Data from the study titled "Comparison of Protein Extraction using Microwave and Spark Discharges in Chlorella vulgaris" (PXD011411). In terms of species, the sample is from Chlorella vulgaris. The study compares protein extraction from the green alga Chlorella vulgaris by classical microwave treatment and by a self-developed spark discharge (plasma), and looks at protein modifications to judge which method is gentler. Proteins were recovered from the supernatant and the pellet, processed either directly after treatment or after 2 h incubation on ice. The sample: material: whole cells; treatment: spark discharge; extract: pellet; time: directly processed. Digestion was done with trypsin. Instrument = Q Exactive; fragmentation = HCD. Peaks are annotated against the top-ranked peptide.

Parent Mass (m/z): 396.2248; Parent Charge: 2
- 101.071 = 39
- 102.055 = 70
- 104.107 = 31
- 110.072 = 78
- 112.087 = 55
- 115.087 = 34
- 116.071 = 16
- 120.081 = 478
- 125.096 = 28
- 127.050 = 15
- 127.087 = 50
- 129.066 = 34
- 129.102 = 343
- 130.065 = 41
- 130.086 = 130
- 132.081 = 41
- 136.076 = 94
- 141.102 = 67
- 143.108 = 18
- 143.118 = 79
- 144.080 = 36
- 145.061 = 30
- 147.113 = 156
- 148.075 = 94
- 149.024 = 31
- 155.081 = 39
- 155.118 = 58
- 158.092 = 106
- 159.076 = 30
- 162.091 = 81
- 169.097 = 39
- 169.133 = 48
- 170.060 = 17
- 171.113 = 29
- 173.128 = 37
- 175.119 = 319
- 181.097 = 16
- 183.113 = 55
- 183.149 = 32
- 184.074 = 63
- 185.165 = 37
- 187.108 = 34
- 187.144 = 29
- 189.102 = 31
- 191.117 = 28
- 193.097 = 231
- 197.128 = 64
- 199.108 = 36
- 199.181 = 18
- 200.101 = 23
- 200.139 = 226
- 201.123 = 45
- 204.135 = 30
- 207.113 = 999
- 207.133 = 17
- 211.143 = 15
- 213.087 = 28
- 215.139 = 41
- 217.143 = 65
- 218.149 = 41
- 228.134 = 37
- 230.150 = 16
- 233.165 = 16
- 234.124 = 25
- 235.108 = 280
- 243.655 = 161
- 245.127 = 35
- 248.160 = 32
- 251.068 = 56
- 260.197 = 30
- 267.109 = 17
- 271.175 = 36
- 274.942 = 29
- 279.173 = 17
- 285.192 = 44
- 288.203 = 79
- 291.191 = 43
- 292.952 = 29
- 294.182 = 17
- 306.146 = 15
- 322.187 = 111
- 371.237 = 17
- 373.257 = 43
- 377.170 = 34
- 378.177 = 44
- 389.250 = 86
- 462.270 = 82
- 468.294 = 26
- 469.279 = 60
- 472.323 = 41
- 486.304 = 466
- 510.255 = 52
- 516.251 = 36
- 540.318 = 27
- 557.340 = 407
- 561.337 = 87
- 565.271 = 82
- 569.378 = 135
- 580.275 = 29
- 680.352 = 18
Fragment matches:
| m/z | ion |
|---|---|
| 112.09 | imm. R-NH3 |
| 120.08 | imm. F |
| 141.10 | internal AP-CO |
| 158.09 | y1-NH3+ |
| 169.10 | internal AP |
| 171.11 | internal PT-CO |
| 175.12 | y1+ |
| 181.10 | internal PT-H2O |
| 187.14 | internal TI-CO |
| 197.13 | internal TI-H2O |
| 199.11 | internal PT |
| 207.11 | a2+ |
| 215.14 | internal TI |
| 235.11 | b2+ |
| 243.66 | y4++ |
| 271.18 | y2-NH3+ |
| 279.17 | y5++ |
| 288.20 | y2+ |
| 306.15 | b3+ |
| 371.24 | y3-H2O+ |
| 389.25 | y3+ |
| 468.29 | y4-H2O+ |
| 469.28 | y4-NH3+ |
| 486.30 | y4+ |
| 540.32 | y5-NH3+ |
| 557.34 | y5+ |
Ranking:
  SFAPTIR - high
Intensity explained: 49%
Backbone bonds with an ion: 5 of 6
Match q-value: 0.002
Protein match: Uncharacterized protein (D9Q98_007967, A0A9D4YTW5)
Position in protein: 112-118
Species: Chlorella vulgaris